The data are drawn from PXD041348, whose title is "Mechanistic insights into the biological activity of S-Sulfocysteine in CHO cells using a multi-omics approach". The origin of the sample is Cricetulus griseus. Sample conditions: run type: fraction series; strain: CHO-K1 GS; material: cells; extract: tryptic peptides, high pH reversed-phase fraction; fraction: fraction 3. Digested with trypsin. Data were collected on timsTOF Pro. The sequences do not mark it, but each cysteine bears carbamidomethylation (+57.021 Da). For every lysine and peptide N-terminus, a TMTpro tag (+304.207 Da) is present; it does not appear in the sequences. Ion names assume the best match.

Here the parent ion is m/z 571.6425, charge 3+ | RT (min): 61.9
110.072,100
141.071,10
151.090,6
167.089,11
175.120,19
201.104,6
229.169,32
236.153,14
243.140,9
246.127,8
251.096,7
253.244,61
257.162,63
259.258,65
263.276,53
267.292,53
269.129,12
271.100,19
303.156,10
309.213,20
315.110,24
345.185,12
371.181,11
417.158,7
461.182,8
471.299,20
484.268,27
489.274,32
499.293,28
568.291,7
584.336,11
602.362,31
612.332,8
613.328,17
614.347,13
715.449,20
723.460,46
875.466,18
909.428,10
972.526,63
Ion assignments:
y1: 175.12
y5: 489.27
y6: 602.36
y7: 715.45
y8: 875.47
y9: 972.53
b2: 499.29
b3: 613.33
a2: 471.30
imm H: 110.07
Putative peptide: GHNQPCLLVGTGR, probability 99%
Molecular formula: C66[13C]7H122N22[15N]2O21S
Calculated mass: 1711.9113 Da
Precursor mass error: -3.3 ppm
Backbone bonds with an ion: 8 of 12
Stretches of unproven order: G1-H2, V9-G12